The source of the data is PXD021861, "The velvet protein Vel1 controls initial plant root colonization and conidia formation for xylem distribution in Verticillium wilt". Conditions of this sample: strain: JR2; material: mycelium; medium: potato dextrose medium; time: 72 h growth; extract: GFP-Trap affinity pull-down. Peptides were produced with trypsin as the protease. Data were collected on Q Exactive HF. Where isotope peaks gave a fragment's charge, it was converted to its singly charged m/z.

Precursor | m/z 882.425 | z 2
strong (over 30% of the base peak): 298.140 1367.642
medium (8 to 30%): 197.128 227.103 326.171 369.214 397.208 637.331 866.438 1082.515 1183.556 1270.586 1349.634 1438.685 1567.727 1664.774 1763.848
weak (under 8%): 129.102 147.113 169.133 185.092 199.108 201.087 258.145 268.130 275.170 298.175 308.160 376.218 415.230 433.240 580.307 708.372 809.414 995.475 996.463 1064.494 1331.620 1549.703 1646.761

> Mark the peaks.
y1-H2O	129.102
y1	147.113
a2	169.133
int PS	185.092
b2	197.128
int PE-CO	199.108
int EA	201.087
int PE	227.103
y2-NH3	258.145
y2	275.170
int PEA	298.140
a3	298.175
b3-H2O	308.160
b3	326.171
a4	369.214
y3	376.218
b4	397.208
y4-H2O	415.230
y4	433.240
y5	580.307
y6	637.331
y7	708.372
y8	809.414
y9	866.438
y10	995.475
y11-H2O	1064.494
y11	1082.515
y12	1183.556
y13	1270.586
b14	1331.620
y14-H2O	1349.634
y14	1367.642
y15	1438.685
y16-H2O	1549.703
y16	1567.727
y17-H2O	1646.761
y17	1664.774
p	1763.848

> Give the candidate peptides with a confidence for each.
VPEAPSTSEGTAGFGTQK
Confidence: 99%